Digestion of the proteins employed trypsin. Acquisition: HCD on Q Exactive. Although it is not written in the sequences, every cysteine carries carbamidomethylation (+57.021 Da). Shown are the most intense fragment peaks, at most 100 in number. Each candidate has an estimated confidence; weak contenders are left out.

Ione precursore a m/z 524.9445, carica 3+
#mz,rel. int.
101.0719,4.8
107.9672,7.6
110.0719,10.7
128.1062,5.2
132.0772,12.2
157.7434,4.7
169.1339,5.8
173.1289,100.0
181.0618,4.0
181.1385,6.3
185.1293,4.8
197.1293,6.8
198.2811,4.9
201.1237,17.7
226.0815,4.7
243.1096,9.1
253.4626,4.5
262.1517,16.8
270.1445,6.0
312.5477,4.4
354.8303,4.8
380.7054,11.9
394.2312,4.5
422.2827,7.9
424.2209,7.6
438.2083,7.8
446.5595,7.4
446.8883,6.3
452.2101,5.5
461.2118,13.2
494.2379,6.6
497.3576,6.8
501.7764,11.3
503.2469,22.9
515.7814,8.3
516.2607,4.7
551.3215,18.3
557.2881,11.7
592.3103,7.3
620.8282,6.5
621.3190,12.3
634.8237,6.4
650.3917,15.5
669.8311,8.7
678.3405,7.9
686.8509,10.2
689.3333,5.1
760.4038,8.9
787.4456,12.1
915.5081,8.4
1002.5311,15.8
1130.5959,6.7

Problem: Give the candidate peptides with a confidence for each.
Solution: SINQQSGAHVELQR(+6) 99%

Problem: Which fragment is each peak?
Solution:
101.07 → immonium Q
110.07 → immonium H
173.13 → a_2
181.14 → y_1
201.12 → b_2
243.11 → NQ internal
394.23 → y_6++
422.28 → y_3
501.78 → y_9++
503.25 → b_10-NH3++
551.32 → y_4
557.29 → y_10-NH3++
620.83 → y_11-H2O++
621.32 → y_11-NH3++
650.39 → y_5
678.34 → y_12-NH3++
686.85 → y_12++
787.45 → y_6
915.51 → y_8
1002.53 → y_9
1130.60 → y_10

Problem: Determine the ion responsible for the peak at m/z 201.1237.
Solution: m/z 201.1237 is labelled b_2, which refers to the first 2 residues (SI), charge 1+.

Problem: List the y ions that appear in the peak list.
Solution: y1, y3, y4, y5, y6, y8, y9, y10 and y12.

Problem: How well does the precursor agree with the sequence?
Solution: Using the theoretical m/z of 524.9443, one obtains an error of +0.3 ppm.